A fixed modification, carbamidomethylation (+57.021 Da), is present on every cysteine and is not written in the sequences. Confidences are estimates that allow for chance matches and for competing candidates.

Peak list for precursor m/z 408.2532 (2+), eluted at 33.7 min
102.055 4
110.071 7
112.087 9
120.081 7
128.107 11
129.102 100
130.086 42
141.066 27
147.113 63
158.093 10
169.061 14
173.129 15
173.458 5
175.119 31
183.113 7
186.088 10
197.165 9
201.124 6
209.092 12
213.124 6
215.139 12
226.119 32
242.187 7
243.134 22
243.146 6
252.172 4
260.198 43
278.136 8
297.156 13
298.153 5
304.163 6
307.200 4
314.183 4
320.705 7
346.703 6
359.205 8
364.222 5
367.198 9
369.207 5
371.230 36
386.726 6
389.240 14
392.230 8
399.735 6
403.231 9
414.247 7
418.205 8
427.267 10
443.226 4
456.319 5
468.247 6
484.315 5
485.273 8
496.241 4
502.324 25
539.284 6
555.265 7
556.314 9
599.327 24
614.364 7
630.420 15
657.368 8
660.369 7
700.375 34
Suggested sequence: ANKIEIK
Posterior probability: 0.85
Also possible: NAKIELK, probability 0.15
Elemental formula: C36H66N10O11; Theoretical neutral mass: 814.4913 Da; Error: +0.7 ppm; Intensity explained: 51%; Bonds covered: 5 of 6; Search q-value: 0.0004; Protein's organism: Fusobacterium nucleatum; Measured neutral mass: 814.492 Da; Order not fixed by the main ion series: A1-N2
Fragment annotation, assuming the first:
m/z 102.055: immonium E
m/z 129.102: y1-H2O
m/z 130.086: y1-NH3
m/z 147.113: y1
m/z 158.093: a2
m/z 169.061: b2-NH3
m/z 186.088: b2
m/z 242.187: y2-H2O
m/z 260.198: y2
m/z 297.156: b3-NH3
m/z 307.200: y5-NH3++
m/z 314.183: b3
m/z 364.222: y6-NH3++
m/z 371.230: y3-H2O
m/z 389.240: y3
m/z 427.267: b4
m/z 484.315: y4-H2O
m/z 485.273: int NKIE
m/z 502.324: y4
m/z 539.284: b5-NH3
m/z 556.314: b5
m/z 630.420: y5

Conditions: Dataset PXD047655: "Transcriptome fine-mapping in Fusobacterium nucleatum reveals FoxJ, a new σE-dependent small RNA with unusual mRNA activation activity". Species sampled: Fusobacterium nucleatum subsp. nucleatum ATCC 23726. Experimental condition: strain: ATCC 23726; material: cells; genome: NZ_CP028109.1. Cleaved with trypsin. Spectra from Orbitrap Fusion, fragmentation method HCD.